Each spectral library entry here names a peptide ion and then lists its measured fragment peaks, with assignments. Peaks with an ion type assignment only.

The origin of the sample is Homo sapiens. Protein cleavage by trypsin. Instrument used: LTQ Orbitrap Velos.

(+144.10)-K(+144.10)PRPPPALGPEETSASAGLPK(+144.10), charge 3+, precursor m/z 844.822
m/z: 145.107 | I: 4 (cleaved tag); m/z: 155.081 | I: 2 (int GP); m/z: 199.108 | I: 2 (int PE-28); m/z: 227.102 | I: 4 (int PE); m/z: 291.215 | I: 8 (y1);
m/z: 388.268 | I: 100 (y2); m/z: 417.308 | I: 9 (b1); m/z: 481.313 | I: 2 (b6(2+)); m/z: 501.352 | I: 5 (y3); m/z: 516.833 | I: 8 (b7(2+));
m/z: 558.374 | I: 19 (y4); m/z: 573.374 | I: 9 (b8(2+)); m/z: 601.885 | I: 11 (b9(2+)); m/z: 629.412 | I: 13 (y5); m/z: 665.853 | I: 3 (y12(2+));
m/z: 670.462 | I: 11 (b3); m/z: 714.933 | I: 18 (b11(2+)); m/z: 716.443 | I: 19 (y6); m/z: 779.454 | I: 22 (b12(2+)); m/z: 787.479 | I: 10 (y7);
m/z: 820.974 | I: 11 (b13-18(2+)); m/z: 829.977 | I: 6 (b13(2+)); m/z: 838.820 | I: 6 (precursor-18(3+)); m/z: 864.489 | I: 13 (b14-18(2+)); m/z: 873.495 | I: 3 (b14(2+));
m/z: 874.513 | I: 10 (y8); m/z: 900.008 | I: 7 (b15-18(2+)); m/z: 909.013 | I: 6 (b15(2+)); m/z: 943.524 | I: 9 (b16-18(2+)); m/z: 952.529 | I: 3 (b16(2+));
m/z: 975.560 | I: 5 (y9); m/z: 979.043 | I: 3 (b17-18(2+)); m/z: 988.054 | I: 3 (b17(2+)); m/z: 1016.555 | I: 8 (b18(2+)); m/z: 1032.658 | I: 3 (b7);
m/z: 1058.580 | I: 3 (y20(2+)); m/z: 1059.091 | I: 6 (y20(2+) isotope); m/z: 1073.102 | I: 3 (b19(2+)); m/z: 1117.746 | I: 3 (a8); m/z: 1145.738 | I: 7 (b8);
m/z: 1202.763 | I: 9 (b9)
Estimated confidence: high

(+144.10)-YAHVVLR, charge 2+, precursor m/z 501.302
m/z: 110.071 | I: 49 (imm(H)); m/z: 112.086 | I: 6 (imm(R-17)); m/z: 136.075 | I: 3 (imm(Y)); m/z: 145.107 | I: 35 (cleaved tag); m/z: 157.108 | I: 3 (y1-18);
m/z: 158.092 | I: 18 (y1-17); m/z: 171.149 | I: 5 (int VV-28); m/z: 175.119 | I: 100 (y1); m/z: 181.108 | I: 6 (int AH-28); m/z: 185.165 | I: 8 (int VL-28);
m/z: 199.144 | I: 8 (int VV); m/z: 209.103 | I: 48 (int AH); m/z: 209.139 | I: 29 (int HV-28); m/z: 213.159 | I: 5 (int VL); m/z: 237.134 | I: 30 (int HV);
m/z: 271.176 | I: 22 (y2-17); m/z: 280.177 | I: 13 (a1); m/z: 288.203 | I: 15 (y2); m/z: 308.172 | I: 87 (b1); m/z: 336.201 | I: 15 (int HVV);
m/z: 370.243 | I: 5 (y3-17); m/z: 379.210 | I: 12 (b2); m/z: 387.271 | I: 21 (y3); m/z: 407.239 | I: 18 (int AHVV); m/z: 449.286 | I: 4 (int HVVL);
m/z: 469.310 | I: 3 (y4-17); m/z: 486.339 | I: 27 (y4); m/z: 488.273 | I: 31 (a3); m/z: 516.267 | I: 57 (b3); m/z: 587.343 | I: 8 (a4);
m/z: 606.369 | I: 7 (y5-17); m/z: 615.336 | I: 14 (b4); m/z: 623.397 | I: 28 (y5); m/z: 694.435 | I: 44 (y6); m/z: 714.406 | I: 3 (b5)
Estimated confidence: high

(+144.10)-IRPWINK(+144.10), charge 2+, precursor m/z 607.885
m/z: 112.087 | I: 14 (imm(R-17)); m/z: 145.107 | I: 46 (cleaved tag); m/z: 230.199 | I: 10 (a1); m/z: 256.145 | I: 14 (int PW-28); m/z: 258.194 | I: 14 (b1);
m/z: 284.140 | I: 33 (int PW); m/z: 291.216 | I: 100 (y1); m/z: 386.301 | I: 9 (a2); m/z: 388.235 | I: 20 (y2-17); m/z: 397.268 | I: 30 (b2-17);
m/z: 405.259 | I: 58 (y2); m/z: 414.296 | I: 37 (b2); m/z: 470.779 | I: 4 (y6-17(2+)); m/z: 479.289 | I: 4 (y6(2+)); m/z: 511.268 | I: 4 (int PWIN);
m/z: 518.343 | I: 31 (y3); m/z: 599.373 | I: 22 (precursor-17(2+)); m/z: 669.430 | I: 8 (a4); m/z: 680.402 | I: 12 (b4-17); m/z: 697.426 | I: 6 (b4);
m/z: 704.422 | I: 12 (y4); m/z: 782.519 | I: 14 (a5); m/z: 784.444 | I: 6 (y5-17); m/z: 793.484 | I: 6 (b5-17); m/z: 801.476 | I: 39 (y5);
m/z: 810.511 | I: 5 (b5); m/z: 924.556 | I: 7 (b6); m/z: 940.556 | I: 12 (y6-17)
Estimated confidence: high